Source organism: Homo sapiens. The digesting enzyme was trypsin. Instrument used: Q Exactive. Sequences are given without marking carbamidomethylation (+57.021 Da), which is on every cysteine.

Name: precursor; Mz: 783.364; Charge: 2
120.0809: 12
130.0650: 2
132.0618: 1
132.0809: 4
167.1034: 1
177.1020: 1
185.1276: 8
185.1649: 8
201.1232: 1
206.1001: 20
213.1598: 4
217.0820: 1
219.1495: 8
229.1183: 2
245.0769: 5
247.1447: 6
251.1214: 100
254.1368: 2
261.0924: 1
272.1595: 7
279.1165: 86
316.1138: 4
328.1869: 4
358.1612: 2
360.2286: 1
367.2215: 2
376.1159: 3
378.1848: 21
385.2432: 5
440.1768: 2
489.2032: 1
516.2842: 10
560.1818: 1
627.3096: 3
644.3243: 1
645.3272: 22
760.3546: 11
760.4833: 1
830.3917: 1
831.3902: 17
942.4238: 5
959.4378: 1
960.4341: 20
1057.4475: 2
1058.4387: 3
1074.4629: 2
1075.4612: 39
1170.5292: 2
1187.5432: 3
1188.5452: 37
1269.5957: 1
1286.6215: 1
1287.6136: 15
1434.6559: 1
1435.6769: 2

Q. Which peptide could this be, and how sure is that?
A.
1. MFVLDEADEMLSR[Label:13C(6)15N(4)] (0.99)

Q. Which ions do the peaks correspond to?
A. [(185.1276, "y1"), (272.1595, "y2"), (385.2432, "y3"), (516.2842, "y4"), (645.3272, "y5"), (760.3546, "y6"), (831.3902, "y7"), (960.4341, "y8"), (1075.4612, "y9"), (1188.5452, "y10"), (1287.6136, "y11"), (279.1165, "b2"), (378.1848, "b3"), (942.4238, "y8-H2O"), (1057.4475, "y9-H2O"), (1058.4387, "y9-NH3"), (1170.5292, "y10-H2O"), (1269.5957, "y11-H2O"), (251.1214, "a2"), (185.1649, "internal VL-CO"), (201.1232, "internal LS"), (213.1598, "internal VL"), (217.0820, "internal DE-CO"), (219.1495, "internal FV-CO"), (229.1183, "internal LD"), (245.0769, "internal DE"), (247.1447, "internal FV"), (261.0924, "internal EM"), (316.1138, "internal DEA"), (328.1869, "internal VLD"), (358.1612, "internal LDE"), (360.2286, "internal FVL"), (376.1159, "internal DEM"), (489.2032, "internal DEML"), (120.0809, "imm(F)")]

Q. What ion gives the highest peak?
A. m/z 251.1214 is labelled a2, which refers to the first 2 residues (MF), charge 1+, minus CO.

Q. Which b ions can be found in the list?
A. b2 and b3.